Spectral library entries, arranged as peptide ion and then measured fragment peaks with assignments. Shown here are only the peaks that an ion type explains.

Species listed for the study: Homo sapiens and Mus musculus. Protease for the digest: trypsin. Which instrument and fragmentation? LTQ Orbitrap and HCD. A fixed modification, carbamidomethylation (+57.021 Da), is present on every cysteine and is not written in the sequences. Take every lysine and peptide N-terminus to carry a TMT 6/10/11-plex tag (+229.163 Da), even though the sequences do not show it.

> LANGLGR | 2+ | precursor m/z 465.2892
112.087 91 immonium R-17
158.092 308 y1-17
175.119 532 y1
215.114 215 y2-17
230.170 999 intact tag
232.140 94 y2
243.109 136 int. ANG
285.156 74 int. NGL
315.259 232 a1
328.198 116 y3-17
343.254 308 b1
356.193 65 int. ANGL
385.219 62 y4-17
402.246 111 y4
414.291 304 b2
499.262 119 y5-17
500.339 54 a3
516.288 81 y5
528.334 331 b3
557.360 135 a4
585.355 868 b4
587.325 371 y6
670.444 228 a5
698.439 143 b5
755.461 66 b6
ID confidence: confident, 99%

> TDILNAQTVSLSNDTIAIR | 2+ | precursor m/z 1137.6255
157.133 30 int. IA-28
158.092 49 y1-17
173.128 26 int. TV-28
175.119 239 y1
185.128 33 int. IA
201.123 32 int. TV
215.138 29 int. TI
230.170 373 intact tag
271.176 49 y2-17
286.176 41 int. TIA
288.202 28 y2
303.222 69 a1
331.217 90 b1
342.213 44 y3-17
359.239 53 y3
428.233 30 b2-18
446.244 999 b2
472.323 46 y4
531.332 78 a3
559.327 292 b3
573.370 348 y5
644.416 44 a4
672.411 167 b4
758.458 44 a5
786.453 186 b5
829.492 31 a6
857.489 107 b6
889.470 32 y8
985.547 87 b7
1002.554 27 y9
1068.583 30 b8-18
1086.592 37 b8
1089.582 57 y10
1289.699 41 y12
1290.701 48 y12 M+1
1488.788 35 y14
1602.825 27 y15
ID confidence: confident, 99%

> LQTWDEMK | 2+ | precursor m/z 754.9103
159.091 43 immonium W
212.103 36 int. QT-18
230.113 19 int. QT
230.170 999 intact tag
245.076 19 int. DE
260.139 17 int. TW-28
288.134 20 int. TW
302.113 28 int. WD
315.259 200 a1
343.254 292 b1
376.276 222 y1
403.161 22 int. TWD
431.155 24 int. WDE
443.318 71 a2
471.313 317 b2
507.316 160 y2
544.366 75 a3
554.350 34 b3-18
572.361 146 b3
618.347 63 y3-18
636.359 202 y3
730.444 60 a4
751.385 110 y4
758.438 37 b4
873.465 287 b5
937.464 97 y5
974.512 58 a6
1002.507 100 b6
1038.511 92 y6
1133.550 39 b7
1149.542 31 y7-17
1166.568 45 y7
ID confidence: confident, 99%

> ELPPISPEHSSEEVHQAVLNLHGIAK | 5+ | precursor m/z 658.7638
110.071 550 immonium H
173.128 57 int. IS-28
185.092 36 int. SP
195.087 43 int. HG
201.123 51 int. IS
225.098 33 int. HS
227.102 36 int. PE
228.134 33 int. LN
230.170 276 intact tag
266.124 35 int. HQ
299.171 32 int. QAV
331.218 46 a1
359.213 212 b1
376.276 256 y1
377.742 139 y5^2
395.229 42 int. PPIS
444.302 72 a2
447.313 324 y2
472.296 999 b2
560.396 127 y3
569.349 128 b3
617.418 631 y4
632.899 53 y10^2
688.418 43 y11-17^2
751.490 61 a5
754.476 185 y5
765.459 35 y12^2
765.960 51 y12^2 M+1
779.485 114 b5
831.413 75 b13^2
831.914 94 b13^2 M+1
848.506 46 b6-18
866.516 95 b6
880.946 42 b14^2
881.448 74 b14^2 M+1
981.604 49 y7
1092.613 41 b8
ID confidence: confident, 99%